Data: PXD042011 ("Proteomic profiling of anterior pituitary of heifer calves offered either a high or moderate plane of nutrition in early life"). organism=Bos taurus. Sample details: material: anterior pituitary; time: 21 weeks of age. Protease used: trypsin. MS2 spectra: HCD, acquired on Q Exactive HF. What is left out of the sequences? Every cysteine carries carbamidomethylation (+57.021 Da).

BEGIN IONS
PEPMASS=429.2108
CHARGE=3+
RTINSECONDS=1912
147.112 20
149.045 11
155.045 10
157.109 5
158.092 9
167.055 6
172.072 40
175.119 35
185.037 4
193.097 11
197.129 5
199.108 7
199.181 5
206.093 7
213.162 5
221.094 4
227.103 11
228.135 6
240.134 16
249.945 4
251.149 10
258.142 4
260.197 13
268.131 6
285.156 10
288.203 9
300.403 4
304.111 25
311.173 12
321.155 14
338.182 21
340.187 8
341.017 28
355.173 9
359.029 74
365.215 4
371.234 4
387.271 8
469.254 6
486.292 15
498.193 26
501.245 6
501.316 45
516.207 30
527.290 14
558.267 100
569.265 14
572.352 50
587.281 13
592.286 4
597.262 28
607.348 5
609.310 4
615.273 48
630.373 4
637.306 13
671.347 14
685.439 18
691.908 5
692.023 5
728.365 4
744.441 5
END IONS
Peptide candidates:
  EDRDVLGYYR: very strong, 99%
Modified residues: none; Elemental formula: C56H84N16O19; Monoisotopic mass: 1284.6099 Da; Matched intensity: 37%; Cleavages seen: 6 of 9; Stretches of unproven order: E1-D4
Ion assignments: y4 at 558.27; b5 at 615.27; y1 at 175.12; b4 at 516.21; b5-H2O at 597.26; b4-H2O at 498.19; y2 at 338.18; y2-NH3 at 321.16; y5 at 671.35; a5 at 587.28; y1-NH3 at 158.09; y3 at 501.25; y1-H2O at 157.11; b6 at 728.37
Looks chimeric with: GNLANVIR, 2+, precursor 428.75. Ions: b2 at 172.07; b3 at 285.16; y2 at 288.20; y3 at 387.27; y4 at 501.32; y5 at 572.35; y6 at 685.44